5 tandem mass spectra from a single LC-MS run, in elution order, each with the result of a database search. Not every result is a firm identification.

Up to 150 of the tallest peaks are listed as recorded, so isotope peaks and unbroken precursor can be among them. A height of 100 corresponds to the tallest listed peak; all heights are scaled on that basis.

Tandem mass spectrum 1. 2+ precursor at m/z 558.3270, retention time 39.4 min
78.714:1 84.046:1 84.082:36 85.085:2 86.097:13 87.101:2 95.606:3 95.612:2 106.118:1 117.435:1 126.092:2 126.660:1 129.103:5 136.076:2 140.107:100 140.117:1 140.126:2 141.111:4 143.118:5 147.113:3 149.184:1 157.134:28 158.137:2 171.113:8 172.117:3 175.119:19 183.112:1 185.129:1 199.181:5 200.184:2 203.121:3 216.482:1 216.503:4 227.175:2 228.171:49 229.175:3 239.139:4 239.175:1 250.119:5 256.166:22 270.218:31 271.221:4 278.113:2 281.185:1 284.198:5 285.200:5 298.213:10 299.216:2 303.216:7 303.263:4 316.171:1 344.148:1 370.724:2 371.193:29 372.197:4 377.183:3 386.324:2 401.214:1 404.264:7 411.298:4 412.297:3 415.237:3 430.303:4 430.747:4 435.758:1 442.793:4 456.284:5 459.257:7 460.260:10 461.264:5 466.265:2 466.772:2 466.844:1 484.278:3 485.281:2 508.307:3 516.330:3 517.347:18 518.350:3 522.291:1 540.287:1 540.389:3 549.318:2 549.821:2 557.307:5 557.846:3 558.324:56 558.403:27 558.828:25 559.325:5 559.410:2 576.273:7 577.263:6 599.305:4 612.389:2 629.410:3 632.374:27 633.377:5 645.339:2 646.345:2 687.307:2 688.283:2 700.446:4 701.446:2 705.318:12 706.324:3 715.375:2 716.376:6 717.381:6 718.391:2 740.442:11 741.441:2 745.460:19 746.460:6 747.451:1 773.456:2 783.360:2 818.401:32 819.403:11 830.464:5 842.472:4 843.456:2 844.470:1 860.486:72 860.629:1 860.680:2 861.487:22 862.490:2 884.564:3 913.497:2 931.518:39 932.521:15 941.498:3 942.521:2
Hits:
1. K[+56.0262]ADIDLTKR [good]
Formula: C48H86N14O16
Backbone bonds with an ion: 8 of 8
Annotated peaks: {"84.082": "Imm-K-NH3", "85.085": "Imm-K-NH3 M+1", "86.097": "Imm-L/I", "87.101": "Imm-L/I M+1", "157.134": "a(1)", "158.137": "a(1) M+1", "175.119": "y(1)", "228.171": "a(2)", "229.175": "a(2) M+1", "239.139": "b(2)-NH3", "256.166": "b(2)", "303.216": "y(2)", "344.148": "internal-DID", "371.193": "b(3)", "372.197": "b(3) M+1", "404.264": "y(3)", "430.747": "y(7)²⁺", "456.284": "a(4)", "466.265": "y(8)²⁺", "484.278": "b(4)", "517.347": "y(4)", "518.350": "y(4) M+1", "549.318": "parent-H2O²⁺", "549.821": "parent-H2O²⁺ M+1", "558.324": "parent²⁺", "558.828": "parent²⁺ M+1", "559.325": "parent²⁺ M+2", "599.305": "b(5)", "632.374": "y(5)", "633.377": "y(5) M+1", "745.460": "y(6)", "746.460": "y(6) M+1", "842.472": "y(7)-H2O", "843.456": "y(7)-NH3", "860.486": "y(7)", "861.487": "y(7) M+1", "862.490": "y(7) M+2", "931.518": "y(8)", "932.521": "y(8) M+1"}

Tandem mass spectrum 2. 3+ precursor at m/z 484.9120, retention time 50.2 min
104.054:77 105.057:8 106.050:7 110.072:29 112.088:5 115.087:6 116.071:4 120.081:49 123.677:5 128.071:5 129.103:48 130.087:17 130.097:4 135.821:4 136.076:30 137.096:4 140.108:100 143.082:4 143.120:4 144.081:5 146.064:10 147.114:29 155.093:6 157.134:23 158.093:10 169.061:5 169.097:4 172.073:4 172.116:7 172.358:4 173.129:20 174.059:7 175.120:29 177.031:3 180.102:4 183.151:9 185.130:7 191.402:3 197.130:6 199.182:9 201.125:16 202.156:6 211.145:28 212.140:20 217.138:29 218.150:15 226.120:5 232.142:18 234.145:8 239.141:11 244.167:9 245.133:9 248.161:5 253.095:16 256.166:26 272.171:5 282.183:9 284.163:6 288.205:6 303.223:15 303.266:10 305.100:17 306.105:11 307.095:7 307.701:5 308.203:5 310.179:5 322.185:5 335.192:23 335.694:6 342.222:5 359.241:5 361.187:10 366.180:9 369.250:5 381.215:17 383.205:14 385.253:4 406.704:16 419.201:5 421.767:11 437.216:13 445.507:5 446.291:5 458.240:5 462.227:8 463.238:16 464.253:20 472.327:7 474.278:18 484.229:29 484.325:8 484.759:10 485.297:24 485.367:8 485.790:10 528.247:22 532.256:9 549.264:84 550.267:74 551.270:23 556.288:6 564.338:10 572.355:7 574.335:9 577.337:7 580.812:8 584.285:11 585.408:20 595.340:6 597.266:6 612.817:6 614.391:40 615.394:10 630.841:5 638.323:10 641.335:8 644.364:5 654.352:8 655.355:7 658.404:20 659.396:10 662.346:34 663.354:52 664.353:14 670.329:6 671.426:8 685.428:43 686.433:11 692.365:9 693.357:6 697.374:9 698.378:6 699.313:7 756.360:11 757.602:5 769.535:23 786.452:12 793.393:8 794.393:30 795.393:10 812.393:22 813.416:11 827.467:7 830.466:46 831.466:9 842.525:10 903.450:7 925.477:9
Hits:
1. LDHK[+56.0262]FDLM[+15.9949]YAK [fair]
Annotated peaks: {"104.054": "Imm-M", "105.057": "Imm-M M+1", "110.072": "Imm-H", "120.081": "Imm-F", "129.103": "y(1)-H2O", "130.087": "y(1)-NH3", "136.076": "Imm-Y", "147.114": "y(1)", "201.125": "a(2)", "218.150": "y(2)", "366.180": "b(3)", "381.215": "y(3)", "406.704": "b(6)²⁺", "437.216": "internal-DHK[+56.0262]", "463.238": "b(7)²⁺", "464.253": "y(4)-CH4SO", "528.247": "y(4)", "577.337": "y(5)-CH4SO", "580.812": "y(9)-CH4SO²⁺", "584.285": "internal-DHK[+56.0262]F", "612.817": "y(9)²⁺", "638.323": "y(10)-CH4SO²⁺", "641.335": "y(5)", "670.329": "y(10)²⁺", "692.365": "y(6)-CH4SO", "697.374": "b(5)", "698.378": "b(5) M+1", "756.360": "y(6)", "794.393": "b(6)-H2O", "795.393": "b(6)-H2O M+1", "812.393": "b(6)", "903.450": "y(7)", "925.477": "b(7)"}

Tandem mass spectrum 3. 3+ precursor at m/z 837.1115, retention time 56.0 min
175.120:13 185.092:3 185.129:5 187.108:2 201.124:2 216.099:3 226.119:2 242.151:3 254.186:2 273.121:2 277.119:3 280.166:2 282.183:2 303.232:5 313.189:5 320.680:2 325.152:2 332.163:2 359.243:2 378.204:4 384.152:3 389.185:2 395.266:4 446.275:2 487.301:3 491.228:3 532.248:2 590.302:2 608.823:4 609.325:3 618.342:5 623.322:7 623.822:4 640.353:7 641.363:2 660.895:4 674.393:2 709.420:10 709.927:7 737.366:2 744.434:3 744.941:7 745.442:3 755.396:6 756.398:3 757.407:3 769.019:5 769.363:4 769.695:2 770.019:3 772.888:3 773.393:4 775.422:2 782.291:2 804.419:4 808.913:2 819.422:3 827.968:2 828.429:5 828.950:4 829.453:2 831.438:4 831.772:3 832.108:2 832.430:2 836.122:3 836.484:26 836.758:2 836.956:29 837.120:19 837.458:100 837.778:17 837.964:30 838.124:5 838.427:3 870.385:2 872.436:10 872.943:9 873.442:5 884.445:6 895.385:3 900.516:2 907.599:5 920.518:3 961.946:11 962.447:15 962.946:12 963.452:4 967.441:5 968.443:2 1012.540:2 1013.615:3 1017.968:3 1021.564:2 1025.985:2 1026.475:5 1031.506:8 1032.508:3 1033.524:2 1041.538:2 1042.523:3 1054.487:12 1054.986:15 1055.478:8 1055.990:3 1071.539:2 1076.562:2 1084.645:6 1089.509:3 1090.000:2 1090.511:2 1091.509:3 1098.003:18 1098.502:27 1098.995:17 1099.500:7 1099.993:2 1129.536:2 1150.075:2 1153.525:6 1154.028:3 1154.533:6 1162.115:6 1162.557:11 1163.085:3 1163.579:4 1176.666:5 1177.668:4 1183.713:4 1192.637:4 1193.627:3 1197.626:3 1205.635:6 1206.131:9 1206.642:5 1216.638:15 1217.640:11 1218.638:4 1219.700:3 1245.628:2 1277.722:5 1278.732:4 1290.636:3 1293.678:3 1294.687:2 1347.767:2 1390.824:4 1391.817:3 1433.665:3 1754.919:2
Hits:
1. VSGALIRPLPSQQMFEHMQK[+56.0262]R [good]
Formula: C110H181N33O30S2
Backbone bonds with an ion: 12 of 20
Annotated peaks: {"175.120": "y(1)", "187.108": "b(2)", "226.119": "b(3)-H2O", "359.243": "y(2)", "378.204": "y(5)²⁺", "487.301": "y(3)", "618.342": "y(4)", "674.393": "b(13)²⁺", "755.396": "y(5)", "756.398": "y(5) M+1", "831.438": "parent-NH3³⁺", "831.772": "parent-NH3³⁺ M+1", "832.108": "parent-NH3³⁺ M+2", "884.445": "y(6)", "1031.506": "y(7)", "1032.508": "y(7) M+1", "1041.538": "y(16)²⁺", "1162.115": "y(19)²⁺", "1162.557": "y(8)", "1205.635": "y(20)²⁺", "1206.131": "y(20)²⁺ M+1", "1206.642": "y(20)²⁺ M+2", "1219.700": "b(12)", "1347.767": "b(13)", "1754.919": "b(16)"}

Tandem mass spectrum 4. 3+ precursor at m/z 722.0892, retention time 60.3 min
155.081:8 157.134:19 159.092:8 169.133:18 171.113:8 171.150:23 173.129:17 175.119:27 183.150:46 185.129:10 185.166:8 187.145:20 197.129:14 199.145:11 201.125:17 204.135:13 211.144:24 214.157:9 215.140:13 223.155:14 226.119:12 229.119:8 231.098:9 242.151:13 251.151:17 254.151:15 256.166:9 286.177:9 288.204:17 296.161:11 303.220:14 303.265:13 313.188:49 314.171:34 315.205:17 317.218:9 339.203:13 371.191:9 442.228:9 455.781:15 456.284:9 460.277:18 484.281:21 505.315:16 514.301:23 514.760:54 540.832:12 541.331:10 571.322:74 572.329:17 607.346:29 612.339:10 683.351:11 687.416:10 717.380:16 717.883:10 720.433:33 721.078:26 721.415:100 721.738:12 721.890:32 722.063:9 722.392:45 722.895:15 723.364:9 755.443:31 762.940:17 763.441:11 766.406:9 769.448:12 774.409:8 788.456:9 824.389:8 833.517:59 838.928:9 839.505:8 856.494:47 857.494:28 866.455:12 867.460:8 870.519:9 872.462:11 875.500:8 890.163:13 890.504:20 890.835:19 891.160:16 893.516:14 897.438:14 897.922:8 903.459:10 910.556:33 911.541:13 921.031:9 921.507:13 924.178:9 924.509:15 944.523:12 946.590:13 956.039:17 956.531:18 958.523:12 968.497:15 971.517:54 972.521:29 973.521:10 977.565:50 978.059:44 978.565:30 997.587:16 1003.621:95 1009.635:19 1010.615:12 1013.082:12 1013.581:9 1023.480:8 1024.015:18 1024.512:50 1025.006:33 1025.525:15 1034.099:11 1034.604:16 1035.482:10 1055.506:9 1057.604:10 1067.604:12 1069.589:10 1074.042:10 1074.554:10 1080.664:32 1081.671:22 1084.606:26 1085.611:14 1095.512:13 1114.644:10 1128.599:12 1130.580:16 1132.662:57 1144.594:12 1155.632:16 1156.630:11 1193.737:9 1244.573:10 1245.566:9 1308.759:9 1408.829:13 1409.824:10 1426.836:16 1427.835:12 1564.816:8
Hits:
1. PILYRPVAVALDTK[+56.0262]GPEIR [good]
Formula: C100H166N26O27
Backbone bonds with an ion: 14 of 18
Annotated peaks: {"175.119": "y(1)", "183.150": "a(2)", "211.144": "b(2)", "242.151": "internal-AVA", "288.204": "y(2)", "339.203": "internal-K[+56.0262]GP", "455.781": "b(8)²⁺", "456.284": "b(8)²⁺ M+1", "505.315": "b(9)²⁺", "514.301": "y(4)", "540.832": "b(10)²⁺", "541.331": "b(10)²⁺ M+1", "571.322": "y(5)", "572.329": "y(5) M+1", "755.443": "y(6)", "839.505": "b(7)", "856.494": "y(7)", "857.494": "y(7) M+1", "893.516": "b(8)-NH3", "910.556": "b(8)", "921.031": "y(16)²⁺", "971.517": "y(8)", "972.521": "y(8) M+1", "973.521": "y(8) M+2", "977.565": "y(17)²⁺", "978.059": "y(17)²⁺ M+1", "978.565": "y(17)²⁺ M+2", "1009.635": "b(9)", "1034.099": "y(18)²⁺", "1034.604": "y(18)²⁺ M+1", "1080.664": "b(10)", "1081.671": "b(10) M+1", "1084.606": "y(9)", "1085.611": "y(9) M+1", "1155.632": "y(10)", "1156.630": "y(10) M+1", "1193.737": "b(11)", "1308.759": "b(12)"}

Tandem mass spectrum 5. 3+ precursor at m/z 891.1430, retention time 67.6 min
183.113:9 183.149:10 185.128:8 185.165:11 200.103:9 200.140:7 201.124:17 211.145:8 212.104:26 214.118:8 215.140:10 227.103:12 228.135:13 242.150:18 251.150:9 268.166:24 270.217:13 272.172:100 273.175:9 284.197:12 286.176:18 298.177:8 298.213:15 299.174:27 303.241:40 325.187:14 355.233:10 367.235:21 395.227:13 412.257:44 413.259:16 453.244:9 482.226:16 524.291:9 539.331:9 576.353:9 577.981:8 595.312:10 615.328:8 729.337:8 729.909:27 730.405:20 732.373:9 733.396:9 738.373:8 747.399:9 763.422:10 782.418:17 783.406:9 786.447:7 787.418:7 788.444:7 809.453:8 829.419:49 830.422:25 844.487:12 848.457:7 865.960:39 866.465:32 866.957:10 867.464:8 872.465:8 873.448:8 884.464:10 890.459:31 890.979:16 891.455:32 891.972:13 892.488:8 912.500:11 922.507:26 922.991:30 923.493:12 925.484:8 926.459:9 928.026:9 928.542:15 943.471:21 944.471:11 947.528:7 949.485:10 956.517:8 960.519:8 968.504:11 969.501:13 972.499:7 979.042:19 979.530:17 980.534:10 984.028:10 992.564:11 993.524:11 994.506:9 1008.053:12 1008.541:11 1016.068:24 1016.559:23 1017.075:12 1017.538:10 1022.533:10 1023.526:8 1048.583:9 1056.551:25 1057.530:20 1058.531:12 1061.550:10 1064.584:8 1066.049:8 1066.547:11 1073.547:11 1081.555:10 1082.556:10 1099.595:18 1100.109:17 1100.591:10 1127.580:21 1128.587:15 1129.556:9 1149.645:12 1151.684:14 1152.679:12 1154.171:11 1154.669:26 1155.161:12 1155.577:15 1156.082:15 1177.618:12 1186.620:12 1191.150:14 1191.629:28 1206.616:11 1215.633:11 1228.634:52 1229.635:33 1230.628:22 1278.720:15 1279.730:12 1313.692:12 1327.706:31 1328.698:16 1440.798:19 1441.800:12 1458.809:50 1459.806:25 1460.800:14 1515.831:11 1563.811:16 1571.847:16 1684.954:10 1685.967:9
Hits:
1. INK[+56.0262]LMNESLMLVTALNPHIGYDK selected as M+1 [good]
Formula: C119H196N30O35S2
Backbone bonds with an ion: 14 of 22
Annotated peaks: {"200.140": "a(2)", "228.135": "b(2)", "268.166": "internal-TAL-H2O", "286.176": "internal-TAL", "299.174": "internal-ALN", "325.187": "internal-LNP", "395.227": "b(3)-NH3", "412.257": "b(3)", "413.259": "b(3) M+1", "482.226": "y(4)", "595.312": "y(5)", "732.373": "y(6)", "763.422": "b(13)-H2O²⁺", "829.419": "y(7)", "830.422": "y(7) M+1", "912.500": "b(16)-H2O²⁺", "943.471": "y(8)", "944.471": "y(8) M+1", "968.504": "b(8)-H2O", "969.501": "b(8)-H2O M+1", "1056.551": "y(9)", "1073.547": "y(19)²⁺", "1081.555": "b(9)-H2O", "1082.556": "b(9)-NH3", "1099.595": "b(9)", "1100.591": "b(9) M+1", "1127.580": "y(10)", "1128.587": "y(10) M+1", "1228.634": "y(11)", "1229.635": "y(11) M+1", "1327.706": "y(12)", "1440.798": "y(13)", "1441.800": "y(13) M+1", "1571.847": "y(14)"}

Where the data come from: Taxonomy: Homo sapiens. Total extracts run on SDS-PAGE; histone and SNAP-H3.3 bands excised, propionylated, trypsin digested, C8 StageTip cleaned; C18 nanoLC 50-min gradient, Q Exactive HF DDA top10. Recorded for this sample: strain: U2OS; material: cells (histone gel bands from total extract). The peptides come from proteins digested with trypsin. Spectra were recorded on Q Exactive HF using HCD fragmentation.